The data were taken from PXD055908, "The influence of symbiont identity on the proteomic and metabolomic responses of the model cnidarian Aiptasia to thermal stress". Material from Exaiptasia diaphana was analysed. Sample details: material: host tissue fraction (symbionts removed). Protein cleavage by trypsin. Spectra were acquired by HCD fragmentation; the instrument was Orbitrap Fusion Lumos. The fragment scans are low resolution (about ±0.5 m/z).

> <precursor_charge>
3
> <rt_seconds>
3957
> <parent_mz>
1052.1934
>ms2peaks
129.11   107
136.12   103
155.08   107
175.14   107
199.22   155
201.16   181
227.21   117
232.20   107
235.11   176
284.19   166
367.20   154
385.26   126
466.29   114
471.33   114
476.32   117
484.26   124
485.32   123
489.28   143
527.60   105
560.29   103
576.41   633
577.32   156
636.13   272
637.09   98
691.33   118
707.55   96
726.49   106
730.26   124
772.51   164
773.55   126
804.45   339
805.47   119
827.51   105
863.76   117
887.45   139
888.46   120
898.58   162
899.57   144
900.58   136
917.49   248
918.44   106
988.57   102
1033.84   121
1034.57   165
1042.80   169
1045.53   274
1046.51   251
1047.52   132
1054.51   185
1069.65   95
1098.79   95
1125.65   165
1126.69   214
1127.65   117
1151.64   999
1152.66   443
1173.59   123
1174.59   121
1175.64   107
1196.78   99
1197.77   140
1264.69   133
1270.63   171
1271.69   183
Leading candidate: ILTENC[+57.0215]NDKPLC[+57.0215]VVSFLPHILDSGAEGR (90%)
PTMs: carbamidomethylation on C6 and carbamidomethylation on C12
Chemical formula: C136H220N38O44S2
Monoisotopic mass: 3153.5587 Da
Precursor error: -0.1 ppm
Cleavages seen: 11 of 27
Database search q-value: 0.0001
Source protein: protein disulfide-isomerase (A0A913WX66)
Matched peaks:
  1151.64 y11
  576.41 y6
  1152.66 y11 isotope
  804.45 y8
  917.49 y9
  1054.51 y10
  577.32 y6 isotope
  199.22 a2
  489.28 y5
  1264.69 y12
  805.47 y8 isotope
  691.33 y7
  227.21 b2
  175.14 y1
  232.20 y2
  918.44 y9 isotope
  827.51 b7-H2O